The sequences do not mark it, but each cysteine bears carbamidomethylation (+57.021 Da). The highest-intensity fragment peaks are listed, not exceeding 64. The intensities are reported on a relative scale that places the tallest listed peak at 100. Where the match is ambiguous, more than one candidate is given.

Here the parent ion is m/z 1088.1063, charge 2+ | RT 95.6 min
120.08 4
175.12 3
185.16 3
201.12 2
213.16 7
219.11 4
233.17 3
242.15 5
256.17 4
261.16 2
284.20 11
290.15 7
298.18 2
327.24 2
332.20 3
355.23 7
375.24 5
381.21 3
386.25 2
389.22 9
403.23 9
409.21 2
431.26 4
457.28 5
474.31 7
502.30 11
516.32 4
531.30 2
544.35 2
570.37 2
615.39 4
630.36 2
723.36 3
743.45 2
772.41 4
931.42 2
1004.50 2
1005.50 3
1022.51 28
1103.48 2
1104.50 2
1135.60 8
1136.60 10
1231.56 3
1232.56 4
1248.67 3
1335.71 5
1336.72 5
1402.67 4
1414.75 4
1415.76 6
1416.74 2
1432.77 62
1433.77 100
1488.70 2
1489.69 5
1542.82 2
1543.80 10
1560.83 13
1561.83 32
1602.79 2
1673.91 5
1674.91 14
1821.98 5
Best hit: VLAAFIQPSLLPTTSSSSSLR, probability 0.99
Bond coverage: 13 of 20 | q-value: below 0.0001 | Species: Toxoplasma gondii | Precursor neutral mass: 2174.198 Da
Explained peaks:
y1: 175.12
y3: 375.24
y7: 723.36
y10: 1022.51
y11: 1135.60
y12: 1248.67
y13: 1335.71
y14: 1432.77
y15: 1560.83
y16: 1673.91
b2: 213.16
b3: 284.20
b4: 355.23
b5: 502.30
b6: 615.39
b7: 743.45
y10-H2O: 1004.50
y14-H2O: 1414.75
y15-H2O: 1542.82
y15-NH3: 1543.80
a2: 185.16
a4: 327.24
a5: 474.31
internal SL: 201.12
internal AF: 219.11
internal FI-CO: 233.17
internal IQ: 242.15
internal LAA: 256.17
internal FI: 261.16
internal AAF: 290.15
internal PSL: 298.18
internal AFI: 332.20
internal FIQ: 389.22
internal LAAF: 403.23
imm. F: 120.08
y11 isotope: 1136.60
y13 isotope: 1336.72
y14-H2O isotope: 1415.76
y14 isotope: 1433.77

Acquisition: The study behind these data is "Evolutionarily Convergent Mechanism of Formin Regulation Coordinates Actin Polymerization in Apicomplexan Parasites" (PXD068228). The specimen is from Toxoplasma gondii ME49. Recorded for this sample: strain: ME49; extract: in-gel tryptic digest. Digestion protease: trypsin. The data come from Orbitrap Eclipse.